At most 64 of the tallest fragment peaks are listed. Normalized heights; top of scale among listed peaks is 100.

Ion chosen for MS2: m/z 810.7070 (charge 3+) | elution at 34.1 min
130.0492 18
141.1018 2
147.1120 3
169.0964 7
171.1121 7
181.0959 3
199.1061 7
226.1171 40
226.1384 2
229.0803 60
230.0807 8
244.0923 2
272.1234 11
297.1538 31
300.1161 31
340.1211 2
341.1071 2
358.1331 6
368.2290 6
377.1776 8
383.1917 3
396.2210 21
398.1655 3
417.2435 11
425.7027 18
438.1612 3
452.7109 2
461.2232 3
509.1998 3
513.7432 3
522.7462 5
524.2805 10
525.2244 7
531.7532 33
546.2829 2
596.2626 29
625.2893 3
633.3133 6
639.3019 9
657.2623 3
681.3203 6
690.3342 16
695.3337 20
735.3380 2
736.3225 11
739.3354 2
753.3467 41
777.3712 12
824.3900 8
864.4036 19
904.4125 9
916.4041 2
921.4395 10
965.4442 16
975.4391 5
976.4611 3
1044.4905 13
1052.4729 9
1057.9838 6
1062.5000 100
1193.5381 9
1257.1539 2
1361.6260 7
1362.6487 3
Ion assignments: 147.11 y1; 417.24 y4; 546.28 y5; 633.31 y6; 690.33 y7; 777.37 y8; 864.40 y9; 965.44 y10; 1062.50 y11; 531.75 y11^2; 1193.54 y12; 1361.63 y14; 681.32 y14^2; 1057.98 y21^2; 1044.49 y11-H2O; 522.75 y11-H2O^2; 525.22 b5-NH3; 596.26 b6-NH3; 695.33 b7-NH3; 1052.47 b10-NH3; 141.10 int. PA-CO; 169.10 int. PA; 171.11 int. AV; 181.10 int. PT-H2O; 199.11 int. PT; 244.09 int. QD; 358.13 int. QDN; 398.17 int. DNPA
Match: FPAPQ(+0.98)AVQDNPAMPTSSGSEGNVK, medium, 80%; else FPAPQAVQ(+0.98)DNPAMPTSSGSEGNVK, very low, 10%; else FPAPQAVQDN(+0.98)PAMPTSSGSEGNVK, very low, 5%
Protein: Caspase-1 (CASP1, P29466); Taxon: Homo sapiens

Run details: Species of origin: Homo sapiens. The fragmentation method was HCD.